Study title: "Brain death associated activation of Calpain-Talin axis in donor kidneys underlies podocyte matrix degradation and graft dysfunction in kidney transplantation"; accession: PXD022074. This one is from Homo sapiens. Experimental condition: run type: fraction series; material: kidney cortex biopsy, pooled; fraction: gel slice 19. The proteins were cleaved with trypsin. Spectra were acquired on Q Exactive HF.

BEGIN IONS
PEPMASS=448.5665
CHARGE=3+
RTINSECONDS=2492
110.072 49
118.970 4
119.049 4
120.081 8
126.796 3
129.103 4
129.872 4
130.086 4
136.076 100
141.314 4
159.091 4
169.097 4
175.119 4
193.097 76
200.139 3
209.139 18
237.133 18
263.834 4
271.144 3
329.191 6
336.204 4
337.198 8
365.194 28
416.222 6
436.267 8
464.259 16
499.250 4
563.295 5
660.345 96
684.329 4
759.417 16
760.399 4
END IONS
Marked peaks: 110.072 [imm(H)], 120.081 [imm(F)], 136.076 [imm(Y)], 175.119 [y1], 193.097 [a2], 209.139 [internal VH-28], 237.133 [internal VH], 329.191 [y3], 336.204 [internal VHV], 365.194 [internal GAVH], 416.222 [y4], 499.250 [b10-18^2], 563.295 [y5], 660.345 [y6], 759.417 [y7]
Likeliest peptide: GYGAVHVPFSPGR, 0.99
Elemental formula: C62H90N18O16; Monoisotopic mass: 1342.6782 Da; Precursor mass error: -0.4 ppm; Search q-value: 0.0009; Measured neutral mass: 1342.678 Da; Order taken from the database: G1-H6, P11-G12